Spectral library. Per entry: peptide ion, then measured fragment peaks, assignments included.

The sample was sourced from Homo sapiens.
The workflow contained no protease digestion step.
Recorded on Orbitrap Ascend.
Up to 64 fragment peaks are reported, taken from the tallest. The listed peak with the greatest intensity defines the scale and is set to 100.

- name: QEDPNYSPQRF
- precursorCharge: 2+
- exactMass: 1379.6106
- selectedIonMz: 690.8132
M/Z       abundance ion
112.051   16
118.123   4
120.081   2         imm(F)
129.103   4
132.102   3
136.062   45
136.076   5         imm(Y)
150.018   2
152.057   33
167.082   4
168.791   2
195.076   2
200.799   2
205.701   2
212.103   15        int(PN)
213.088   3         int(DP)
226.082   3
230.114   5         a2
240.099   5         b2-H2O
241.082   9         b2-NH3
250.094   2
258.109   4         b2
283.139   2
312.048   11
322.188   4         y2
327.130   3         int(DPN)
330.060   37
355.126   17        b3-H2O
356.108   4         b3-NH3
373.135   4         b3
375.167   3         int(PNY)
383.262   2
417.178   3
509.286   3
530.270   4         y4-NH3
547.299   37        y4
608.274   4         b10++
609.030   3
634.332   42        y5
646.293   2
647.279   3
672.807   3
673.299   5
681.322   5
682.306   5         prec-NH3++
688.996   5
730.270   8         b6-NH3
797.392   20        y6
911.439   12        y7
991.474   4         y8-NH3
1008.491  100       y8
1033.504  4
1123.521  19        y9
1149.927  4
1290.574  12
1362.608  86
Chance of being right: 0.99

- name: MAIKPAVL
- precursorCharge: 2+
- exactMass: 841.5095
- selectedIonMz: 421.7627
M/Z       abundance ion
120.081   11
123.081   5
129.102   33
130.069   8
132.102   26        y1
133.086   5
135.036   5
136.062   59
137.059   7
141.102   10
169.098   12
175.090   22        a2
183.149   16
184.074   5
201.124   5
203.085   13        b2
210.905   6
231.170   6         y2
268.165   34        int(PAV)
276.192   5
297.193   7         int(KPA)
325.187   5
331.166   4
332.071   6
339.239   7         int(IKP)
342.219   8
348.072   5
351.240   5
353.256   6
364.239   9
369.134   5
381.251   5         y4-H2O
396.260   17        int(KPAV)
396.986   4
399.260   37        y4
403.140   8
403.172   5
403.990   19
424.257   8
439.102   11
470.243   4
481.352   5
493.009   5
495.024   8
509.307   6
509.349   7
518.342   4
527.356   11        y5
537.339   4
552.389   10
569.385   12
580.380   8
596.379   6
612.354   14        b6
626.397   9
631.424   10
640.442   12        y6
681.467   8
695.328   5
711.417   8         b7
711.483   9         y7
728.474   100
743.443   7
807.346   10
Chance of being right: 0.99